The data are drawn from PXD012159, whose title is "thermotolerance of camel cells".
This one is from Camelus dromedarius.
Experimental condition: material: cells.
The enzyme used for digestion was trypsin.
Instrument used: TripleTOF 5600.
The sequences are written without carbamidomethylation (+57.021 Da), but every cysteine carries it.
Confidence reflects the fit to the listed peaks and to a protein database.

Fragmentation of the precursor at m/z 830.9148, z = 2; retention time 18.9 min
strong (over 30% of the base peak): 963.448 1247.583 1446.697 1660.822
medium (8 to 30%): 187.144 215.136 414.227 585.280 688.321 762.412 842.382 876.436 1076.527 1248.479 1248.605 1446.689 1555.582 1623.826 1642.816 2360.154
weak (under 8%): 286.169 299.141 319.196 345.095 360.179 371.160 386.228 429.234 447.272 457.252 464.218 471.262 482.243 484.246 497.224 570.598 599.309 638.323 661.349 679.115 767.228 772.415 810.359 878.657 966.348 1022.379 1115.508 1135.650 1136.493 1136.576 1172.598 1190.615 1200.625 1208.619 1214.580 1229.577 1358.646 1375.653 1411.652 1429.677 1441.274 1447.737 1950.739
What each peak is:
y3	319.196
y4	447.272
y6	661.349
y7	762.412
y8	876.436
y9	963.448
y9^2	482.243
y10	1076.527
y11	1190.615
y12	1247.583
y13	1375.653
y13^2	688.321
y14	1446.697
b2	215.136
b3	286.169
b4	414.227
b5	471.262
b6	585.280
b11	1115.508
b12	1214.580
y4-H2O	429.234
y11-H2O	1172.598
y12-H2O	1229.577
y13-NH3	1358.646
y14-NH3	1429.677
a2	187.144
a4	386.228
precursor	1660.822
internal AQGN	371.160
y12 13C	1248.605
Ranked matches: {"TIAQGNLSNTDVQTAK": 0.99}
Modifications: none; Molecular formula: C68H117N21O27; Calculated mass: 1659.8428 Da; Explained intensity: 68%; Cleavages seen: 12 of 15; From protein: Cytochrome b-c1 complex subunit 2, mitochondrial (Cadr_000023990, A0A5N4CWZ6); Taxon: Camelus dromedarius; Neutral mass: 1659.815 Da